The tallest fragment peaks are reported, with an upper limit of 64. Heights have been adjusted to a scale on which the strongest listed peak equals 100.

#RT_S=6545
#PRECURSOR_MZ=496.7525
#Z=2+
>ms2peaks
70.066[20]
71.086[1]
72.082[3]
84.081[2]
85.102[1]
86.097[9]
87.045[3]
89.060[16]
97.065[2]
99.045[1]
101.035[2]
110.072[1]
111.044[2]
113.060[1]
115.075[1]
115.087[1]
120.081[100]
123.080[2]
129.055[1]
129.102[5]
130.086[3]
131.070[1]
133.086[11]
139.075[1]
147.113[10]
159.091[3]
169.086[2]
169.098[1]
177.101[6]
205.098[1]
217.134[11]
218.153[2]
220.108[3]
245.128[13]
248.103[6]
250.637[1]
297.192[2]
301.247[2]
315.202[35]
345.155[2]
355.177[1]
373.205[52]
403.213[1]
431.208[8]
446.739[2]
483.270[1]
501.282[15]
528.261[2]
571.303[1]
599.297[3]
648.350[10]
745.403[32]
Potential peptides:
1) [+43.0058]-GFPFWPAK: 99%
Calculated monoisotopic mass: 991.4916 Da
Explained intensity: 82%
Bond coverage: 7 of 7
Taxon: Homo sapiens
Precursor neutral mass: 991.490 Da
Order not shown by the fragments: none
Annotation: 70.066 [Imm-P] | 84.081 [Imm-K-NH3] | 101.035 [b1] | 120.081 [Imm-F] | 129.102 [y1-H2O] | 130.086 [y1-NH3] | 147.113 [y1] | 159.091 [Imm-W] | 169.098 [internal PA] | 217.134 [internal FP-CO] | 218.153 [y2] | 220.108 [a2] | 245.128 [internal FP] | 248.103 [b2] | 297.192 [y3-H2O] | 315.202 [y3] | 345.155 [b3] | 355.177 [internal WPA] | 373.205 [y6++] | 431.208 [internal PFW] | 446.739 [y7++] | 483.270 [y4-H2O] | 501.282 [y4] | 528.261 [internal PFWP] | 599.297 [internal PFWPA] | 648.350 [y5] | 745.403 [y6]

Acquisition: Origin (species): Homo sapiens. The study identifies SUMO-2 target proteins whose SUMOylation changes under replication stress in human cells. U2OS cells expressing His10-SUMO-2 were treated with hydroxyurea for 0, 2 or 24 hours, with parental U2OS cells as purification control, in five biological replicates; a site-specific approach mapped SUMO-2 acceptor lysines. The sample: strain: U2OS; treatment: untreated; time: 0 h; extract: His10-SUMO-2 conjugate purification (denaturing). Digestion was done with trypsin. Fragmentation used: HCD.